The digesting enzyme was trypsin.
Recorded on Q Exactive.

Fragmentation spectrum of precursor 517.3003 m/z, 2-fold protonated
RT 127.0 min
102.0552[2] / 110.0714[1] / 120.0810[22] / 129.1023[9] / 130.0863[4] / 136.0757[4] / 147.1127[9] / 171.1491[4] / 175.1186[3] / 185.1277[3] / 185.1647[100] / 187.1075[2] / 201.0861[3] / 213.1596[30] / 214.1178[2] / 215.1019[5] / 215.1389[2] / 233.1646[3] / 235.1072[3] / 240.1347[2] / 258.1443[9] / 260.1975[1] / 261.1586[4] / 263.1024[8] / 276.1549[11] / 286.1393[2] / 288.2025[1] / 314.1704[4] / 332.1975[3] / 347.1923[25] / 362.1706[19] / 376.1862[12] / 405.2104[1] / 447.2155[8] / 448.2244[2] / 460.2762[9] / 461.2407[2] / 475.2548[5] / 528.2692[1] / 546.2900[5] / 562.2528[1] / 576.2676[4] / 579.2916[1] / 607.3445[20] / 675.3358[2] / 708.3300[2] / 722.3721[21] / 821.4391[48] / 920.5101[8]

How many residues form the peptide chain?
9 residues in total.

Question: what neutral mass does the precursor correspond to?
Mass (neutral) 1032.586 Da, computed as (m/z − 1.00728) × 2.

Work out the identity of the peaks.
147.1127  y1 +K
276.1549  y2 +E
347.1923  y3 +A
460.2762  y4 +L
607.3445  y5 +F
722.3721  y6 +D
821.4391  y7 +V
920.5101  y8 +V
213.1596  b2 +LV
129.1023  y1-18
130.0863  y1-17
258.1443  y2-18
185.1647  a2
185.1277  internal LA
187.1075  internal VD-28
201.0861  internal AE
215.1019  internal VD
233.1646  internal FL-28
235.1072  internal DF-28
261.1586  internal FL
263.1024  internal DF
314.1704  internal VVD
332.1975  internal FLA
362.1706  internal VDF
376.1862  internal DFL
461.2407  internal VVDF
475.2548  internal VDFL
102.0552  immonium E
120.0810  immonium F

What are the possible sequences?
#1 LVVDFLAEK	99%

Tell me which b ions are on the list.
b2.

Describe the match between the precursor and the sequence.
The theoretical m/z is 517.3001, which gives an error of +0.5 ppm.

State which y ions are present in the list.
y1, y2, y3, y4, y5, y6, y7 and y8.

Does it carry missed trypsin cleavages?
No missed cleavages.